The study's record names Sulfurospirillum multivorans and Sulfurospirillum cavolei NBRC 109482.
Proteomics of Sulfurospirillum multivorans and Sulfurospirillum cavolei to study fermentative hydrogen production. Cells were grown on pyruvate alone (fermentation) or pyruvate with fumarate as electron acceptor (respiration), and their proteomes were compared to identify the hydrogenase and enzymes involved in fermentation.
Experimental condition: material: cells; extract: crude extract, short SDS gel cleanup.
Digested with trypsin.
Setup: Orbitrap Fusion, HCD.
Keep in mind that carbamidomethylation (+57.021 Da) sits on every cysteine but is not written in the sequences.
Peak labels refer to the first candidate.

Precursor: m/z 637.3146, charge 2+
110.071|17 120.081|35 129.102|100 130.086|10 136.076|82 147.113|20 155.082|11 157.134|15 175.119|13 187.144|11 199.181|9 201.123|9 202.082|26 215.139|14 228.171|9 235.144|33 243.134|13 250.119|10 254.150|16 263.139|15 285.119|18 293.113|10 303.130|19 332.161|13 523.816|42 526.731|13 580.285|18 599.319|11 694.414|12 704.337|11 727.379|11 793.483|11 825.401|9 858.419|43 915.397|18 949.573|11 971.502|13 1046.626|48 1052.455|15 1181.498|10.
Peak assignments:
147.11 → y1 +K
599.32 → y5
727.38 → y6 +Q
858.42 → y7 +M
971.50 → y8 +I
202.08 → b2 +SN
303.13 → b3 +T
129.10 → y1-H2O
130.09 → y1-NH3
285.12 → b3-H2O
120.08 → imm. F
Assignment: SNTIMQSAFFK, almost certain
Chemical formula: C57H88N14O17S | Calculated monoisotopic mass: 1272.6173 Da | Explained intensity: 37% | Bonds covered: 6 of 10 | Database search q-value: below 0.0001 | Residues the ladder does not order: S1-N2, S7-F10
Another precursor seems to contribute: VYEILLEHGYDYGNRA, charge 3, m/z 637.98; its peaks: b2 263.14, y5 580.29, y8 915.40, y9 1052.46, y10 1181.50